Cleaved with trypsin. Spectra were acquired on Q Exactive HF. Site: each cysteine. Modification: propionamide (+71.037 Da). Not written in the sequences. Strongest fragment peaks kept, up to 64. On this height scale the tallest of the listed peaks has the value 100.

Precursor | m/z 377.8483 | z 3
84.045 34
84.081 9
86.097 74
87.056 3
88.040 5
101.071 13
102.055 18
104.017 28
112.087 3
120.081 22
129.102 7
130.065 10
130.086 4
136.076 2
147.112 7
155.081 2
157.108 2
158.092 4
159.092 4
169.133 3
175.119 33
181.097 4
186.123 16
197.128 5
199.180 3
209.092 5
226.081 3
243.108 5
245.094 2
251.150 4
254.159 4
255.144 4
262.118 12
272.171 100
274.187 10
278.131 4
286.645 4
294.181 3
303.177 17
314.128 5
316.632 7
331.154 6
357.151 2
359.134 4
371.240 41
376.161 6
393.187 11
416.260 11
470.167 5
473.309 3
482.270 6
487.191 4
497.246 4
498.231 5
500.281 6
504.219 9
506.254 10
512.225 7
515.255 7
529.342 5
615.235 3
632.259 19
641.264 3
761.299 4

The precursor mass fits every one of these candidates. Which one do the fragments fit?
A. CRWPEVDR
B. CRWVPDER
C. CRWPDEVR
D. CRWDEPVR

CRWDEPVR, labeled D. How many b and y ions match? 2 for A, 2 for B, 3 for C and 9 for D.

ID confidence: 90%
Identified fragments: [(371.240, "y3"), (84.045, "immonium E-18"), (175.119, "y1"), (632.259, "b4"), (102.055, "immonium E"), (186.123, "y3^2"), (274.187, "y2"), (316.632, "b4^2"), (500.281, "y4"), (331.154, "b2"), (482.270, "y4-18"), (88.040, "immonium D"), (314.128, "b2-17"), (159.092, "immonium W"), (158.092, "y1-17"), (761.299, "b5"), (112.087, "immonium R-17"), (615.235, "b4-17"), (157.108, "y1-18")]